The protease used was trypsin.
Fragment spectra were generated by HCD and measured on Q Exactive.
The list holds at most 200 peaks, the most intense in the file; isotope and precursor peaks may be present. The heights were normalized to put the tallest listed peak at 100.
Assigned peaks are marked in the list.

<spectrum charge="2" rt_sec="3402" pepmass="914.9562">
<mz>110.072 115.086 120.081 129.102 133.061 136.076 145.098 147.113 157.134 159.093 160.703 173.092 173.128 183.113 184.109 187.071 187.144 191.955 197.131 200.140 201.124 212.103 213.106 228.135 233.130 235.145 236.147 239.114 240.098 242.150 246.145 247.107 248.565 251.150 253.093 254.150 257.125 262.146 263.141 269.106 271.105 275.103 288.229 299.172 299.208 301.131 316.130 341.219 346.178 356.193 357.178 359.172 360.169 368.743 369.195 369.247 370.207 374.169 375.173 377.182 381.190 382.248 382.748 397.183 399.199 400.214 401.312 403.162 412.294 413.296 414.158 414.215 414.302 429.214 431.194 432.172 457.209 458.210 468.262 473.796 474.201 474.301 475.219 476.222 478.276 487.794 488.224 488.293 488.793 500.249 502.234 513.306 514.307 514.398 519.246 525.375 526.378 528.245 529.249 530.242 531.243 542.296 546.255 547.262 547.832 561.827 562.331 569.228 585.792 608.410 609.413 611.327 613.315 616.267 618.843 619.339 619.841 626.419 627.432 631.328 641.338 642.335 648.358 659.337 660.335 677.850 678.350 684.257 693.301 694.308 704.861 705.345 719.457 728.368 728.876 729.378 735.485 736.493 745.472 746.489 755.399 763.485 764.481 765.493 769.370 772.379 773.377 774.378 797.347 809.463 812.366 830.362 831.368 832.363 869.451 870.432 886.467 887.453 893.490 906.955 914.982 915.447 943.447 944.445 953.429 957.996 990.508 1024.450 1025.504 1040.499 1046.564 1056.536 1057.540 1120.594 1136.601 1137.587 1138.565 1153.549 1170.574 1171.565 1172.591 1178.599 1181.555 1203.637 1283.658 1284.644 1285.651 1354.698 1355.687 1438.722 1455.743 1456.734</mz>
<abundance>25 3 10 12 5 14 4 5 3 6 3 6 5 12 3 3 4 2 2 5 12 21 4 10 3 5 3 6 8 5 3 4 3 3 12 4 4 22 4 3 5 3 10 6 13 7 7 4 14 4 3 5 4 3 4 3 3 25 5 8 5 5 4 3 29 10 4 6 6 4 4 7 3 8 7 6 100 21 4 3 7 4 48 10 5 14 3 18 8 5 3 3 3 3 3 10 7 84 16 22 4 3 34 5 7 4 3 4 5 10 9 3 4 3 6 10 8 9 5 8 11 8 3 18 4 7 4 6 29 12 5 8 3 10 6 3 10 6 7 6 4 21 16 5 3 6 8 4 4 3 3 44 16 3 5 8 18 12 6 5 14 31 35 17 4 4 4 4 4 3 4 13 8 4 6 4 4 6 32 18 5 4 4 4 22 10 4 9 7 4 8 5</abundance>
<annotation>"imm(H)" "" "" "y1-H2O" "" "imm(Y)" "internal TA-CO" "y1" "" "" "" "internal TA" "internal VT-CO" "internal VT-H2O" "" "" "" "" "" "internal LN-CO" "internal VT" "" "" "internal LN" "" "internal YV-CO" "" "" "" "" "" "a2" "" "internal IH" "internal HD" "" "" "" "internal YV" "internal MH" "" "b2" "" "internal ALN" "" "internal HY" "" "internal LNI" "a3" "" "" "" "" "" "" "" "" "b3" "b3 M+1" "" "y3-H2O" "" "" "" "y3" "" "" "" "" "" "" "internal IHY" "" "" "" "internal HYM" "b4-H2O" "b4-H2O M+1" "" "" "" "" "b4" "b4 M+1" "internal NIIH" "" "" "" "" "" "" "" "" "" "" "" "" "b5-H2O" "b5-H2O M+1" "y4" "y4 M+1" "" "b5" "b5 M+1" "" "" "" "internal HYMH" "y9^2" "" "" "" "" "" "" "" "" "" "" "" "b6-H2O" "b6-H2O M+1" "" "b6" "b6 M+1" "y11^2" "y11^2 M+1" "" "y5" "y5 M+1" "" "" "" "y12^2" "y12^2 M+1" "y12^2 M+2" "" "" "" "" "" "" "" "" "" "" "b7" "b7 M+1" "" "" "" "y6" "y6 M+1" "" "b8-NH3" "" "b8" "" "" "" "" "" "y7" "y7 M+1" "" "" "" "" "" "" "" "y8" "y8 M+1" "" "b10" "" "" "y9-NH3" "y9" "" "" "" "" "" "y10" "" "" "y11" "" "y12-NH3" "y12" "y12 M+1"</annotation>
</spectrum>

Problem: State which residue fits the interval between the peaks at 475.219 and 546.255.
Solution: Gap 71.036: alanine (A), residue mass 71.037.

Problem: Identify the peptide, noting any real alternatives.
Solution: [-17.0265]-QYVTALNIIHYMHDK
P(correct): 99%
Other possibilities: nothing close

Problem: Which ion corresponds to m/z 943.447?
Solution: Identity of m/z 943.447: y7 - the last 7 residues (IHYMHDK), charge 1+.

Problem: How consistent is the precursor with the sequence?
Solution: The expected m/z is 914.9562, making the error 0.0 ppm.